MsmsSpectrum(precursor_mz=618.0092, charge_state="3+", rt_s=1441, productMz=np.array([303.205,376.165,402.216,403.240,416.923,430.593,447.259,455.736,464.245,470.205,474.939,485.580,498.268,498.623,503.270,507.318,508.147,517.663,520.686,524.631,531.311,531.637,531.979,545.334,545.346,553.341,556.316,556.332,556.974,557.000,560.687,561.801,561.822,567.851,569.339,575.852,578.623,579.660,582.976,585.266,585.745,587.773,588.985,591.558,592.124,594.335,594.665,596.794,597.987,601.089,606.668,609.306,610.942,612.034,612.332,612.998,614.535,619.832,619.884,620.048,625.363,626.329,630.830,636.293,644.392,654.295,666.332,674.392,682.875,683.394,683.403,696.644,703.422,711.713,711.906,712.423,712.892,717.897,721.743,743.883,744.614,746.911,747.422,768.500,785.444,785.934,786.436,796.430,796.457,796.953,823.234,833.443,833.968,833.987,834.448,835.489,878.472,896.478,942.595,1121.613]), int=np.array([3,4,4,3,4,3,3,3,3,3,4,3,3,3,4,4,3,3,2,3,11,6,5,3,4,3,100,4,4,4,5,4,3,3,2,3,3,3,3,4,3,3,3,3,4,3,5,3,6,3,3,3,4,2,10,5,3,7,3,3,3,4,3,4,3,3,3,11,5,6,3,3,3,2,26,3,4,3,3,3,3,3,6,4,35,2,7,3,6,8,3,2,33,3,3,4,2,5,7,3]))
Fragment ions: 303.205 = y3, 545.334 = y5, 644.392 = y6, 942.595 = y9, 507.318 = y10^2, 575.852 = y11^2, 683.394 = y14^2, 711.906 = y15^2, 785.444 = y16^2, 833.968 = y17^2, 556.316 = y17^3, 674.392 = y14-H2O^2, 470.205 = b5-NH3, 612.332 = precursor-NH3^3
Possible identities:
1) ANPFGGASHAKGIVLEKVG (confidence 99%)
Monoisotopic mass: 1851.0003 Da
Matched intensity: 44%
Bond coverage: 10 of 18
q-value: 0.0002
Residues whose order the peaks leave open: A1-N2, G6-S8, K11-I13, L15-E16, K17-G19

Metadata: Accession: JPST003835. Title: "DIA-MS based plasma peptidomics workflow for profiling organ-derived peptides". The sample comes from Mus musculus. Digestion protocol: none (no protease). Analysis was carried out on timsTOF HT.